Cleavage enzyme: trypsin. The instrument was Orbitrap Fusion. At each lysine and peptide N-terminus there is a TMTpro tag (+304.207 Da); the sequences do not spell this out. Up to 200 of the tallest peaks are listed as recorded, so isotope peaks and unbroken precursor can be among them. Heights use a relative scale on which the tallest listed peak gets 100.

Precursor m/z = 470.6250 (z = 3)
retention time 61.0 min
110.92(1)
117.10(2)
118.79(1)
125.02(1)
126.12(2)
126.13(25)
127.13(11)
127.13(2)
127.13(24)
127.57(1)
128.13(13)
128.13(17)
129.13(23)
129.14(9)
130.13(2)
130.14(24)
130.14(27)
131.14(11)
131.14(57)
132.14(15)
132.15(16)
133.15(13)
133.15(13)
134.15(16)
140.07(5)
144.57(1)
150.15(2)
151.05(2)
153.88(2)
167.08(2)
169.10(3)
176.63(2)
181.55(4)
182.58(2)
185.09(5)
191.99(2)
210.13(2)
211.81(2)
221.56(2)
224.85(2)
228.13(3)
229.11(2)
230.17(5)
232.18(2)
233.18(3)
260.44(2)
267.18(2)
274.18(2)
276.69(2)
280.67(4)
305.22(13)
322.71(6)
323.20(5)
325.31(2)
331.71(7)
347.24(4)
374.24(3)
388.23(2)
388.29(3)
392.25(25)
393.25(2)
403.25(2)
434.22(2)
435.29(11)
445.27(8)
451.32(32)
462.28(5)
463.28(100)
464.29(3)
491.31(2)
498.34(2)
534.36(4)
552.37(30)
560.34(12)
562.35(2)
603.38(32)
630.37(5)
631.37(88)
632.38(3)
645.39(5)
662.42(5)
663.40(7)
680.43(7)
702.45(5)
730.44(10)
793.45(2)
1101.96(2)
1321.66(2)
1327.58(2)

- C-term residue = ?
  The residue is lysine (K).

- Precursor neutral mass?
  The neutral mass is 1408.853 Da, from (m/z − 1.00728) × 3.

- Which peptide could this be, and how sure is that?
  1. GTIGPAGTK, 0.90

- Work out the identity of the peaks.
  * 126.12 = reporter
* 126.13 = reporter
* 127.13 = reporter
* 127.13 = reporter
* 127.13 = reporter
* 128.13 = reporter
* 128.13 = reporter
* 129.13 = reporter
* 129.14 = reporter
* 130.13 = reporter
* 130.14 = reporter
* 130.14 = reporter
* 131.14 = reporter
* 131.14 = reporter
* 132.14 = reporter
* 132.15 = reporter
* 133.15 = reporter
* 133.15 = reporter
* 134.15 = reporter
* 169.10 = internal PA
* 276.69 = y2++
* 305.22 = intact tag
* 331.71 = y4-H2O++
* 435.29 = a2
* 445.27 = b2-H2O
* 451.32 = y1
* 463.28 = b2
* 464.29 = b2 isotope
* 534.36 = y2-H2O
* 552.37 = y2
* 662.42 = y4-H2O
* 663.40 = y4-NH3
* 680.43 = y4
* 702.45 = a5
* 730.44 = b5

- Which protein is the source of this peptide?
  Otolin-1 (Otol1, Q4ZJM7), residues 193 to 201.